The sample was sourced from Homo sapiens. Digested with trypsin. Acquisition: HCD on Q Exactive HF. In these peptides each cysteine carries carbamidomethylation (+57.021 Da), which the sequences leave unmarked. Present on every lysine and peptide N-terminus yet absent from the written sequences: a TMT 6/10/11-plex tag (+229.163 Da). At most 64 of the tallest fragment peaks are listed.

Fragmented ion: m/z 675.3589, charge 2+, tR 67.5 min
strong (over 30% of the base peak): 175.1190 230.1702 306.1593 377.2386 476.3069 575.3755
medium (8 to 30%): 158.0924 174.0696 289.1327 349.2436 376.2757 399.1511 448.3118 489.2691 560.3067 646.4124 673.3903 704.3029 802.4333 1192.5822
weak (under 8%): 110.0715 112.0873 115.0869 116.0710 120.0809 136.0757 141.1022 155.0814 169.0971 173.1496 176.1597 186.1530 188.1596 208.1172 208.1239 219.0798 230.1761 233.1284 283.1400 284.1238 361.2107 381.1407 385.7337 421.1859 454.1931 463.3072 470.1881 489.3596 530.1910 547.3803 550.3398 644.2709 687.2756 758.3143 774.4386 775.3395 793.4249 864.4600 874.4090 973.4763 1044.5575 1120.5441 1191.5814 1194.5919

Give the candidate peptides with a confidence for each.
FVVAPGEDMR - 99%

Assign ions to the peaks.
imm R-17 at 112.0873, imm F at 120.0809, int. AP-28 at 141.1022, int. PG at 155.0814, y1-17 at 158.0924, int. AP at 169.0971, y1 at 175.1190, whole tag at 230.1702, int. PGE at 284.1238, y2-17 at 289.1327, y2 at 306.1593, a1 at 349.2436, b1 at 377.2386, int. PGED at 399.1511, y3 at 421.1859, a2 at 448.3118, b2 at 476.3069, int. PGEDM at 530.1910, a3 at 547.3803, b3 at 575.3755, b4 at 646.4124, y6-17 at 687.2756, y6 at 704.3029, y7-17 at 758.3143, y7 at 775.3395, y8 at 874.4090, y9 at 973.4763, b8 at 1044.5575

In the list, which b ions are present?
b1, b2, b3, b4 and b8.

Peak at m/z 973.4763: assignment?
The annotation at m/z 973.4763 is y9, which stands for the last 9 residues (VVAPGEDMR), charge 1+.

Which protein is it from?
Thiol S-methyltransferase TMT1B (TMT1B, Q6UX53), residues 122 to 131.

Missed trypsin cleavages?
No, none.